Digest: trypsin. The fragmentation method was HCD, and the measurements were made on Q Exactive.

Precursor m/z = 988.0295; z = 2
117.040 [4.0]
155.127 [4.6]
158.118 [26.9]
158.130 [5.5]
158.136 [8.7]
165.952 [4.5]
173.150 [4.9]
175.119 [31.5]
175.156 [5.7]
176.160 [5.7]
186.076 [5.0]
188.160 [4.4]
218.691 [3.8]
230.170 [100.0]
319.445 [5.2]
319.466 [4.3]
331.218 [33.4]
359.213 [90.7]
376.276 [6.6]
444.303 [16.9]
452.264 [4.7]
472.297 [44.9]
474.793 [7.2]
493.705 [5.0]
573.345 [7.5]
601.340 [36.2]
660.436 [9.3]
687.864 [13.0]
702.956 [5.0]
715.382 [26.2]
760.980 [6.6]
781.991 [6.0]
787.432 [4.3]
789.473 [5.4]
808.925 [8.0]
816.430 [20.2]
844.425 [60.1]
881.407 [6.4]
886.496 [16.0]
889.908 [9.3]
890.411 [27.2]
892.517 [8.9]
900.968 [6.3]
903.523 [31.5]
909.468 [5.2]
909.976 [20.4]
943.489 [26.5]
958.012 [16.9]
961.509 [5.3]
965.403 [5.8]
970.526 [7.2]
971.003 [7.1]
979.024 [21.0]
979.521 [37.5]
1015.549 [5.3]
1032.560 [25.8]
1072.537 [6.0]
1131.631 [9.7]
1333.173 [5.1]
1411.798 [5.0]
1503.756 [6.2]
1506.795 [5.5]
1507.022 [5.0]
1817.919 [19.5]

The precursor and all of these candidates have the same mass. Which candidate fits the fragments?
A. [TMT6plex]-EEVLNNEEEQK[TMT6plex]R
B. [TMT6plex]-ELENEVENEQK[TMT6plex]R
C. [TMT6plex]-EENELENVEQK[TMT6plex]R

Option B.

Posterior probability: 0.99
Identified fragments: 175.119 = y(1) +R | 660.436 = y(3) +QK[TMT6plex] | 789.473 = y(4) +E | 903.523 = y(5) +N | 1032.560 = y(6) +E | 1131.631 = y(7) +V | 687.864 = y(9) 2+ +NE | 1503.756 = y(10) +E | 808.925 = y(11) 2+ +L | 359.213 = b(1) +[TMT6plex]-E | 472.297 = b(2) +L | 601.340 = b(3) +E | 715.382 = b(4) +N | 844.425 = b(5) +E | 943.489 = b(6) +V | 1072.537 = b(7) +E | 900.968 = b(11) 2+ | 886.496 = y(5)-NH3 | 331.218 = a(1) | 444.303 = a(2) | 573.345 = a(3) | 816.430 = a(5) | 979.024 = parent-H2O 2+ | 979.521 = parent-NH3 2+ | 230.170 = cleaved tag